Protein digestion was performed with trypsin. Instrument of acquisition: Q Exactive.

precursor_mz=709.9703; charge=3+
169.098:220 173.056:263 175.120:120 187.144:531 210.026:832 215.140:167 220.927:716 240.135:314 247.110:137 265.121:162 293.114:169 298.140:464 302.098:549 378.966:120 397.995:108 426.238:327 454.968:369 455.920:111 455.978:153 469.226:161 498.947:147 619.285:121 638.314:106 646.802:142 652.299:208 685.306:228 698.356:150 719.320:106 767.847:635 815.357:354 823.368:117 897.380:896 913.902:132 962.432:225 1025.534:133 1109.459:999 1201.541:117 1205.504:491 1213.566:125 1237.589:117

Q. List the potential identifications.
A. DGEYEPAEKPDPDTDYMR
Estimated confidence: fairly high

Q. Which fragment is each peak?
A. y1 175.120, y3 469.226, y5 685.306, y7 897.380, y9 1109.459, y10(2+) 619.285, y12(2+) 719.320, y13(2+) 767.847, y15(2+) 913.902, b2 173.056, b3 302.098, y14-H2O(2+) 823.368, int. EPA 298.140, int. PAEK 426.238, int. PAEKPD 638.314

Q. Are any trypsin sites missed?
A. No, none.

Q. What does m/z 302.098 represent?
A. m/z 302.098 is identified as b3, representing the first 3 residues (DGE), charge 1+.